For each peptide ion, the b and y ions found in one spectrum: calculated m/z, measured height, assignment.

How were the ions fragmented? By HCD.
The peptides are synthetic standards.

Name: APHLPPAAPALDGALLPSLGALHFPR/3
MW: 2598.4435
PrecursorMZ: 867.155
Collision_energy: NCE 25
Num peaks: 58
169.097 1 b2
175.119 1 y1
272.172 5 y2
306.156 8 b3
399.224 1 y7^2+
419.240 48 y3
455.767 1 y8^2+
462.259 1 b10^2+
499.283 1 y9^2+
516.293 2 b5
518.801 1 b11^2+
547.809 38 y10^2+
556.299 7 y4
576.314 2 b12^2+
604.351 11 y11^2+
604.825 8 b13^2+
613.346 2 b6
640.343 38 b14^2+
660.893 3 y12^2+
669.383 3 y5
684.383 2 b7
696.411 1 y13^2+
696.885 43 b15^2+
724.922 3 y14^2+
740.420 3 y6
753.427 26 b16^2+
755.420 4 b8
782.436 1 y15^2+
797.442 10 y7
801.954 1 b17^2+
845.470 2 b18^2+
852.473 1 b9
874.496 1 y17^2+
902.012 1 b19^2+
910.526 2 y8
923.023 3 y18^2+
923.510 3 b10
930.523 1 b20^2+
958.541 1 y19^2+
966.041 1 b21^2+
994.060 1 y20^2+
997.558 3 y9
1036.594 1 b11
1042.586 4 y21^2+
1091.113 100 y22^2+
1094.611 76 y10
1147.655 4 y23^2+
1151.621 1 b12
1164.647 2 b24^2+
1207.695 8 y11
1216.184 2 y24^2+
1279.679 4 b14
1320.779 2 y12
1391.816 1 y13
1392.763 5 b15
1448.837 1 y14
1505.848 8 b16
1563.864 1 y15

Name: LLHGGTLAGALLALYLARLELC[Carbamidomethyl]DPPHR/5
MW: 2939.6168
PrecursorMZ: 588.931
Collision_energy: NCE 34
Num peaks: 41
137.082 1 y3^3+
156.593 1 y2^2+
175.119 6 y1
227.175 7 b2
253.645 19 y4^2+
311.159 1 y5^2+
312.178 1 y2
346.708 1 b7^2+
364.234 4 b3
382.227 1 b8^2+
391.174 1 y6^2+
409.231 9 y3
410.737 3 b9^2+
421.256 1 b4
446.256 6 b10^2+
447.716 1 y7^2+
478.277 1 b5
492.930 1 y12^3+
502.798 3 b11^2+
506.283 100 y4
547.284 3 y13^3+
559.340 1 b12^2+
579.325 9 b6
584.979 2 y14^3+
608.658 1 y15^3+
621.310 3 y5
646.830 1 y10^2+
682.349 9 y11^2+
692.409 9 b7
738.891 14 y12^2+
750.412 1 y20^3+
763.446 4 b8
781.341 2 y6
820.422 27 y13^2+
876.964 9 y14^2+
891.505 20 b10
894.425 1 y7
912.483 11 y15^2+
969.025 3 y16^2+
1004.589 7 b11
1136.552 3 y9

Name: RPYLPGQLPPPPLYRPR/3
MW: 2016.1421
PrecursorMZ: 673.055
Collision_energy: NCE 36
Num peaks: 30
175.119 4 y1
254.161 4 b2
272.172 6 y2
314.184 4 b5^2+
342.695 3 b6^2+
401.240 11 y6^2+
406.724 16 b7^2+
417.224 4 b3
428.273 3 y3
449.767 51 y7^2+
463.266 8 b8^2+
498.293 50 y8^2+
511.793 3 b9^2+
530.309 45 b4
546.819 44 y9^2+
591.336 2 y4
603.361 2 y10^2+
627.361 5 b5
684.383 23 b6
704.420 2 y5
744.428 5 y13^2+
801.473 34 y6
812.441 96 b7
882.501 7 y15^2+
898.526 100 y7
925.525 67 b8
931.028 7 y16^2+
995.578 60 y8
1022.578 2 b9
1092.631 30 y9

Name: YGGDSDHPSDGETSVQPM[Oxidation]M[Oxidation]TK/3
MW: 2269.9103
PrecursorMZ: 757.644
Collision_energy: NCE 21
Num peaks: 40
147.113 2 y1
221.092 4 b2
248.160 2 y2
278.114 1 b3
320.146 9 y5^2+
384.175 8 y6^2+
393.140 3 b4
395.196 2 y3
433.709 7 y7^2+
458.675 1 b9^2+
477.225 5 y8^2+
516.189 2 b10^2+
527.749 9 y9^2+
542.231 2 y4
609.221 10 b12^2+
620.781 1 y11^2+
639.284 100 y5
659.745 16 b13^2+
703.261 17 b14^2+
732.258 7 b7
752.795 22 b15^2+
767.343 44 y6
770.337 7 y14^2+
816.824 55 b16^2+
838.866 1 y15^2+
865.350 1 b17^2+
866.411 12 y7
939.896 2 y17^2+
953.443 10 y8
997.409 1 y18^2+
1012.386 1 b19^2+
1025.920 5 y19^2+
1031.370 2 b10
1062.910 1 b20^2+
1088.392 1 b11
1217.434 8 b12
1318.482 4 b13
1405.514 5 b14
1504.582 5 b15
1632.641 1 b16

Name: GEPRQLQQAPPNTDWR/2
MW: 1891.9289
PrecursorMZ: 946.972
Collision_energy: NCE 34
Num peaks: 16
175.119 13 y1
187.071 2 b2
361.198 100 y2
440.225 4 b4
681.368 3 b6
788.369 3 y6
853.940 73 y14^2+
885.421 21 y7
937.485 3 b8
956.458 7 y8
1008.522 13 b9
1084.517 4 y9
1212.576 4 y10
1325.660 4 y11
1453.718 2 y12
1532.745 43 b14

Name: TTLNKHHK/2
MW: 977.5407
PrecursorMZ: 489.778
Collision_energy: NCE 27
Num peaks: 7
147.113 100 y1
284.172 34 y2
388.730 55 y6^2+
421.231 32 y3
439.254 44 y7^2+
663.369 36 y5
776.453 43 y6

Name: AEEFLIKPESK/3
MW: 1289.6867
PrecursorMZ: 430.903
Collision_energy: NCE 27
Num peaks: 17
147.113 16 y1
201.087 62 b2
230.624 3 y4^2+
234.145 41 y2
294.671 7 y5^2+
330.130 7 b3
351.213 12 y6^2+
407.755 26 y7^2+
460.240 63 y4
477.198 5 b4
481.289 54 y8^2+
545.811 100 y9^2+
588.335 53 y5
610.332 74 y10^2+
701.419 48 y6
814.503 28 y7
961.572 9 y8

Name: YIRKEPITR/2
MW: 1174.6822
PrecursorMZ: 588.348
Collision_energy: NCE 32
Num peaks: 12
175.119 76 y1
277.155 11 b2
433.256 41 b3
450.275 18 y7^2+
486.303 100 y4
501.293 8 b8^2+
561.351 16 b4
615.346 29 y5
690.393 65 b5
743.441 62 y6
900.530 23 b7
1001.578 21 b8

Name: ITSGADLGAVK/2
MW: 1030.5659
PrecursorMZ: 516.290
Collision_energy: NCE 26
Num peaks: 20
147.113 2 y1
215.139 37 b2
246.181 1 y2
302.171 1 b3
317.218 1 y3
337.198 1 y7^2+
359.193 1 b4
374.240 3 y4
409.224 4 y9^2+
430.230 1 b5
459.748 7 y10^2+
487.324 5 y5
545.257 1 b6
602.351 5 y6
658.341 1 b7
673.388 4 y7
715.362 1 b8
730.409 15 y8
817.441 100 y9
918.489 30 y10